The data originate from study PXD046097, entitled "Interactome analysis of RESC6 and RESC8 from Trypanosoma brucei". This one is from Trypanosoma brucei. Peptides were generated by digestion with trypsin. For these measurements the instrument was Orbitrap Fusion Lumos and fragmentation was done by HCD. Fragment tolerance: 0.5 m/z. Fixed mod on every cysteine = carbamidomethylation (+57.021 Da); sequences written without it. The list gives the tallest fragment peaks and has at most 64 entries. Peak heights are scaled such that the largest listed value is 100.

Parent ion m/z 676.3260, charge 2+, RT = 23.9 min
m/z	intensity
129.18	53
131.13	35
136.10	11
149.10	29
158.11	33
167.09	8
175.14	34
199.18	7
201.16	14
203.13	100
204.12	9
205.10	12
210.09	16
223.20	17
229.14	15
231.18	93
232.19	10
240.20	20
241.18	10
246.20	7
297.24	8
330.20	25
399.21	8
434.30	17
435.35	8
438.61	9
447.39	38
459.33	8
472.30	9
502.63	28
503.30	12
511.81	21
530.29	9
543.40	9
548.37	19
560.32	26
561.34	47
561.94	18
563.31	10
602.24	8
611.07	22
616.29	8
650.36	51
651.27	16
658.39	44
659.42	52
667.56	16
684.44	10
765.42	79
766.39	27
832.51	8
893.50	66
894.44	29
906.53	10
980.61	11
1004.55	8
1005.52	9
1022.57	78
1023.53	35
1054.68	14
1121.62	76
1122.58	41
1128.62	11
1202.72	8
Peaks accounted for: 175.14: y1, 434.30: y3, 563.31: y4, 650.36: y5, 765.42: y6, 893.50: y7, 447.39: y7++, 1022.57: y8, 511.81: y8++, 1121.62: y9, 561.34: y9++, 611.07: y10++, 231.18: b2, 330.20: b3, 459.33: b4, 158.11: y1-NH3, 1004.55: y8-H2O, 1005.52: y8-NH3, 684.44: b6-H2O, 203.13: a2, 667.56: p-H2O++, 651.27: y5 isotope, 766.39: y6 isotope, 894.44: y7 isotope, 1023.53: y8 isotope, 1122.58: y9 isotope
Assignment: MVVEKDSECVR, 99%
Chemical formula: C54H94N16O20S2
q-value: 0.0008
Protein: 2-oxoglutarate dehydrogenase subunit, putative (Tb11.47.0004, Q387A7)
Position in protein: 365-375
Measured neutral mass: 1350.637 Da
Order taken from the database: C9-V10